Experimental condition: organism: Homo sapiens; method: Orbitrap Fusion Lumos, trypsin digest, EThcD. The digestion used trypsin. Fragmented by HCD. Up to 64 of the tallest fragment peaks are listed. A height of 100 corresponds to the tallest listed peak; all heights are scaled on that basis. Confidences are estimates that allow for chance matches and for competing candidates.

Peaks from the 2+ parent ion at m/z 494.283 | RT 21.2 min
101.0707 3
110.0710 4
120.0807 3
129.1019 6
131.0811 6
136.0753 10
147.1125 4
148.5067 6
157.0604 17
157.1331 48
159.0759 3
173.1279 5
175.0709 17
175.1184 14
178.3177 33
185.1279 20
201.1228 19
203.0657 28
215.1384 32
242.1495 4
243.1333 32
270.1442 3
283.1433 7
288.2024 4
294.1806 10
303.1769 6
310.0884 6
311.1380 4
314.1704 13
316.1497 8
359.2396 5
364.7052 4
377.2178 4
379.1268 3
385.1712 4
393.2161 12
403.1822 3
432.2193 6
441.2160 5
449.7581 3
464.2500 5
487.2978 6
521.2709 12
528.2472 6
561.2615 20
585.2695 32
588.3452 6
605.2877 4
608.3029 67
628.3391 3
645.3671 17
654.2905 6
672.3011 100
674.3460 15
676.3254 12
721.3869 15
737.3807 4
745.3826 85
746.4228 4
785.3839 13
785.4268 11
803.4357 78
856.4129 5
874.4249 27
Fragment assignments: {"Imm-Q": 101.0707, "a2+": 157.1331, "y1+": 175.1184, "b2+": 185.1279, "b3+": 242.1495, "y2+": 288.2024, "y3+": 359.2396, "y7-H2O++": 364.7052, "y8-H2O++": 393.2161, "y9-H2O++": 449.7581, "y4+": 487.2978, "y5+": 588.3452, "y6-NH3+": 628.3391, "y6+": 645.3671, "y8-H2O+": 785.4268, "y8+": 803.4357}
Best candidate: ALGTGTQAIR
Chance of being right: 99%
Modifications: none
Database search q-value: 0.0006
Precursor neutral mass: 986.551 Da
Probably mixed in: SDISGSM[+15.9949]FK, 2+, precursor 494.23. Ions: y1+ 147.1125, b2+ 203.0657, y2+ 294.1806, b3+ 316.1497, b4+ 403.1822, y3+ 441.2160, y4+ 528.2472, y5+ 585.2695, y6+ 672.3011, y7+ 785.3839